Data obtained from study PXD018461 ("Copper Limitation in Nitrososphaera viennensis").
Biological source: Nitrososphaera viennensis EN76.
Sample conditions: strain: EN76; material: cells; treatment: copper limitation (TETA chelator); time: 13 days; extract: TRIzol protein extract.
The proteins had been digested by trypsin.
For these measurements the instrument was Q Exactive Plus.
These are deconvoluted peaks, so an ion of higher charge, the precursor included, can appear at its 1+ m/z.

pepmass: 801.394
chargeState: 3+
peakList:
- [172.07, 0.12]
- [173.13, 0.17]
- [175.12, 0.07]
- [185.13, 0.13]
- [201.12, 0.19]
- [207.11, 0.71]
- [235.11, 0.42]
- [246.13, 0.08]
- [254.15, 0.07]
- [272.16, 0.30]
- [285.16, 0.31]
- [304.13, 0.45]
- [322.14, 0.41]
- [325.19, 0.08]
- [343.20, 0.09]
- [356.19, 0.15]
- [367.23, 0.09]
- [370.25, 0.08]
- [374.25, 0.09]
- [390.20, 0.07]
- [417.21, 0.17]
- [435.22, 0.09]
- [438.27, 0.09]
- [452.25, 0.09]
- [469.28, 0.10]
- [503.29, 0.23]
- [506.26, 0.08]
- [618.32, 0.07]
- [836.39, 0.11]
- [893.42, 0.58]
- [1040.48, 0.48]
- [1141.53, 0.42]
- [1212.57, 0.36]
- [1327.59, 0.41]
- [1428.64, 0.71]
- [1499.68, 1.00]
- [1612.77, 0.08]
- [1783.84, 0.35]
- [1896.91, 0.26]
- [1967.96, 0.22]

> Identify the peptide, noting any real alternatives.
- AYSLALGNIATDATFGSMDEKAR	very strong

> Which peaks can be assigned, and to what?
y(1) (175.12) | y(3) (374.25) | y(4) (503.29) | y(5) (618.32) | y(7) (836.39) | y(8) (893.42) | y(9) (1040.48) | y(10) (1141.53) | y(11) (1212.57) | y(12) (1327.59) | y(13) (1428.64) | y(14) (1499.68) | y(15) (1612.77) | y(17) (1783.84) | y(18) (1896.91) | y(19) (1967.96) | b(2) (235.11) | b(3) (322.14) | b(4) (435.22) | b(5) (506.26) | b(3)-H2O (304.13) | b(4)-H2O (417.21) | a(2) (207.11) | int. GN (172.07) | int. SL-CO (173.13) | int. LA (185.13) | int. SL (201.12) | int. SLA-H2O (254.15) | int. SLA (272.16) | int. LGN (285.16) | int. ALGN (356.19)

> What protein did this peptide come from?
3-oxoacyl-(Acyl-carrier-protein) reductase (fabG1, A0A060HN26), residues 196 to 218.